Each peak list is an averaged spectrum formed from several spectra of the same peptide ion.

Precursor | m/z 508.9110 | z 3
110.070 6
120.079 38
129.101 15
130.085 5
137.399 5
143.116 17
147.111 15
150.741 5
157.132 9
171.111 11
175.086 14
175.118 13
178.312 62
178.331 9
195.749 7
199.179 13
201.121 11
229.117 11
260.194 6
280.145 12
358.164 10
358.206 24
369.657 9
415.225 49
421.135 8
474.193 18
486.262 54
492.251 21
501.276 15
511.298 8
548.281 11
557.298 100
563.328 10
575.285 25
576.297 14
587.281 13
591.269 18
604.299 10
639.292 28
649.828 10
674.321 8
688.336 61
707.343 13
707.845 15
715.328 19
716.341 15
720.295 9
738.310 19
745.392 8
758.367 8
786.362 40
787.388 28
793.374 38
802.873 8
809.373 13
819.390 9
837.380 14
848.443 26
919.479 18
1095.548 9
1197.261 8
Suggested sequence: FGISEGM[Oxidation]VMAAGPGGK (prob. 0.99)
Intensity explained: 43%
Cleavages seen: 8 of 15
Taxon: Escherichia coli
Order taken from the database: F1-G6, P13-G15
Identified fragments: 557.298: y7, 688.336: y8, 486.262: y6, 415.225: y5, 120.079: imm. F, 358.206: y4, 738.310: b7, 591.269: b6, 143.116: int. GI-CO, 129.101: y1-H2O, 147.111: y1, 837.380: b8, 809.373: a8, 201.121: int. IS, 171.111: int. GI, 720.295: b7-H2O, 421.135: int. SEGM[Oxidation], 130.085: y1-NH3

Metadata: Origin (species): Escherichia coli. Fragmentation was carried out by HCD.